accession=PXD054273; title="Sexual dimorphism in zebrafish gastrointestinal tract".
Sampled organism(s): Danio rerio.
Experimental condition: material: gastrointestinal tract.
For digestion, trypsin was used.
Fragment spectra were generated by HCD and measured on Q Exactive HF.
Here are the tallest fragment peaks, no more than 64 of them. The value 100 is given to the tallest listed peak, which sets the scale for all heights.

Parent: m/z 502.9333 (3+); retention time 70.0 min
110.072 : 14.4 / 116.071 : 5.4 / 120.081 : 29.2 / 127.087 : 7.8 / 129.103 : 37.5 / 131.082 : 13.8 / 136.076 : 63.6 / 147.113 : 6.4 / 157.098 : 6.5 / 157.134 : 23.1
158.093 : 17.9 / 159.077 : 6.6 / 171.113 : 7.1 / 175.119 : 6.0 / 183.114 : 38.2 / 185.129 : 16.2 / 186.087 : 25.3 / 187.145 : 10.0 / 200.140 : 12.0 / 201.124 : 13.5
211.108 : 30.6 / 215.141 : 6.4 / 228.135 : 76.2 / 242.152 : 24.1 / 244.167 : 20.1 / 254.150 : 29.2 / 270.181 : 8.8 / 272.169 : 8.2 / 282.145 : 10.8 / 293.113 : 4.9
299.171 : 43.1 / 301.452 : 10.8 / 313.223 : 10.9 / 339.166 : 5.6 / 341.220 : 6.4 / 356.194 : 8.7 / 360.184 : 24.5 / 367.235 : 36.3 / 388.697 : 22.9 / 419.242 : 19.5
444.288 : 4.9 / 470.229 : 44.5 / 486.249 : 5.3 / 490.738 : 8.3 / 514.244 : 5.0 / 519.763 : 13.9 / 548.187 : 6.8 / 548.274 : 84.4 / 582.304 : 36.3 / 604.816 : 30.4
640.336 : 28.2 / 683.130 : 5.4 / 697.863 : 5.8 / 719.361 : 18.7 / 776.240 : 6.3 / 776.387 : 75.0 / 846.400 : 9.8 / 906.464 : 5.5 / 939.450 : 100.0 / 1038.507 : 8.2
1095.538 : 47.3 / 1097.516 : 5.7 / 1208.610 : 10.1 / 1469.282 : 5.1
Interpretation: LNALGVYGHYFRP
Confidence in the match: 0.99
PTMs: none
Formula: C72H103N19O17
Calculated mass: 1505.7779 Da
Explained intensity: 76%
Cleavages seen: 11 of 12
Protein's organism: Danio rerio
Measured neutral mass: 1505.778 Da
Specificity: one end was not made by the enzyme
Residues whose order the peaks leave open: L1-N2
Peak identities: 110.072 -> immonium H | 116.071 -> y1 | 120.081 -> immonium F | 129.103 -> internal GV-CO | 136.076 -> immonium Y | 157.098 -> internal GV | 157.134 -> internal AL-CO | 158.093 -> internal NA-CO | 171.113 -> internal LG | 185.129 -> internal AL | 186.087 -> internal NA | 200.140 -> a2 | 211.108 -> b2-NH3 | 228.135 -> b2 | 242.152 -> internal ALG | 270.181 -> internal LGV | 272.169 -> y2 | 282.145 -> b3-NH3 | 299.171 -> b3 | 341.220 -> internal ALGV | 356.194 -> internal NALG | 360.184 -> y5++ | 388.697 -> y6++ | 419.242 -> y3 | 470.229 -> y7++ | 519.763 -> y8++ | 548.274 -> y9++ | 582.304 -> y4 | 604.816 -> y10++ | 640.336 -> y11++ | 719.361 -> y5 | 776.387 -> y6 | 939.450 -> y7 | 1095.538 -> y9